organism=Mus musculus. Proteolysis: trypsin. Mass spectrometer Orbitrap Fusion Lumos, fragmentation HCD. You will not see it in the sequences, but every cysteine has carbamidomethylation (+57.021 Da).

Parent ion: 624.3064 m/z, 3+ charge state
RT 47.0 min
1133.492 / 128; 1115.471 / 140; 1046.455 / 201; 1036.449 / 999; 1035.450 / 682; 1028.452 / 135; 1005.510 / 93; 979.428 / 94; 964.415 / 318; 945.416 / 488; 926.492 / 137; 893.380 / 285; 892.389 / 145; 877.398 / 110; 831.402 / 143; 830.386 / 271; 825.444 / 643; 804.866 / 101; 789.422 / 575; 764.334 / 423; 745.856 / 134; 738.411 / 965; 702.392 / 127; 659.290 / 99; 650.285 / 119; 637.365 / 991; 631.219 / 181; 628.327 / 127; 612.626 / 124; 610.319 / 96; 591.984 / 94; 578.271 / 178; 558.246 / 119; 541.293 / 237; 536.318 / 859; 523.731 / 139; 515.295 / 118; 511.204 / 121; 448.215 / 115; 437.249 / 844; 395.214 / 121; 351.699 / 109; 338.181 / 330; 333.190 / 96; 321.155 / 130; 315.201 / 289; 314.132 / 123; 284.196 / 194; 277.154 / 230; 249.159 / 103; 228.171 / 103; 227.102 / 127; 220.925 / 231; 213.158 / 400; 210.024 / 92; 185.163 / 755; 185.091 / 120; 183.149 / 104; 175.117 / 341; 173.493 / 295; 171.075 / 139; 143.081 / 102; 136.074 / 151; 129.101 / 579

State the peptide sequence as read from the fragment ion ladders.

Precursor m/z 624.3064 at 3+ works out to 1869.897 Da neutral mass.

From the C-terminus, the y series, with water plus one proton (19.018) as its origin:
y1 175.117: +156.099 = R
y2 338.181: +163.064 = Y
y3 437.249: +99.068 = V
y4 536.318: +99.069 = V
y5 637.365: +101.047 = T
y6 738.411: +101.046 = T
y7 825.444: +87.033 = S
y8 926.492: +101.048 = T
Remainder from the last y ion to MH+: 944.41 = residues left unassigned

b series read N-terminus first; origin at a proton (1.007):
b2 228.171: +227.164 = possibly K + V
b3 315.201: +87.030 = S
b5 541.293: +226.092 = possibly E + P
b6 628.327: +87.034 = S
b8 830.386: +202.059 = possibly A + M, or D + S
b9 945.416: +115.030 = D
b10 1046.455: +101.039 = T
b11 1133.492: +87.037 = S

From these steps alone: [227.164 Da]S[226.092 Da]S[202.059 Da]DTSTTVVYR.

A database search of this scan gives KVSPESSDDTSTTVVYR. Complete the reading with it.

Gap 227.164 -> KV (227.163)
Gap 226.092 -> PE (226.095)
Gap 202.059 -> SD (202.059)
Its calculated mass is 1869.896 Da, and the precursor gives 1869.897.

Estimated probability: 99%
Peak annotations: 637.365 (y5); 738.411 (y6); 536.318 (y4); 437.249 (y3); 825.444 (y7); 945.416 (b9); 175.117 (y1); 338.181 (y2); 315.201 (b3); 830.386 (b8); 541.293 (b5); 1046.455 (b10); 631.219 (internal PESSDD); 136.074 (imm Y); 1115.471 (b11-18); 523.731 (b10(2+)); 926.492 (y8); 1028.452 (b10-18); 321.155 (y2-17); 1133.492 (b11); 227.102 (internal PE); 628.327 (b6); 314.132 (internal SPE); 185.091 (internal SP); 558.246 (b11-18(2+)); 228.171 (b2); 659.290 (b13-18(2+)); 610.319 (b6-18)